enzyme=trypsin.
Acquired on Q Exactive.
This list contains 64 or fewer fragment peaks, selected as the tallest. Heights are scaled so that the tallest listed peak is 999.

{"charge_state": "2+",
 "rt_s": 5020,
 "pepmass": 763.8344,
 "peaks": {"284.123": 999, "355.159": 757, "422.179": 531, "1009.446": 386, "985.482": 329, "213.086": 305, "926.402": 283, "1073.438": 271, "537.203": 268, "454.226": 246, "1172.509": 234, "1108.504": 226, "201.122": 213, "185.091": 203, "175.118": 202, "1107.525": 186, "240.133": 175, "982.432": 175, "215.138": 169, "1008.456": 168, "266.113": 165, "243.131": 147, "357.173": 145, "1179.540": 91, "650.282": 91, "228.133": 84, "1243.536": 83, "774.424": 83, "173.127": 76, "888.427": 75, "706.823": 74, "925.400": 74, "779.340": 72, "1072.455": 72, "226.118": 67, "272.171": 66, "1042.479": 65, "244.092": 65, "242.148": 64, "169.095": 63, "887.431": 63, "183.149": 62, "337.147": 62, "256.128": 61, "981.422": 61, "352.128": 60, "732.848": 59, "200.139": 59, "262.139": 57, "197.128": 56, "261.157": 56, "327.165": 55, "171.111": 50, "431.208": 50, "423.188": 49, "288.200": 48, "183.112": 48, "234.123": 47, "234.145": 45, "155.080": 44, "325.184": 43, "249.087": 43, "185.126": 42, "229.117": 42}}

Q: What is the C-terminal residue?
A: R, arginine.

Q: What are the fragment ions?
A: y1 at 175.118, y3 at 422.179, y4 at 537.203, y5 at 650.282, y6 at 779.340, y7 at 926.402, y8 at 1073.438, y9 at 1172.509, y10 at 1243.536, b2 at 213.086, b3 at 284.123, b4 at 355.159, b5 at 454.226, y9-64 at 1108.504, y10-64 at 1179.540, b3-18 at 266.113, b4-18 at 337.147, a2 at 185.091, a3 at 256.128, a4 at 327.165, internal PA at 169.095, internal AV at 171.111, internal IN(deam)-28 at 201.122, internal EI-28 at 215.138, internal IN(deam) at 229.117, internal PAA at 240.133, internal AAV at 242.148, internal EI at 243.131

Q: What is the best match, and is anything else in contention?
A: DPAAVM(ox)FEIN(deam)SC(cam)R
How sure: 99%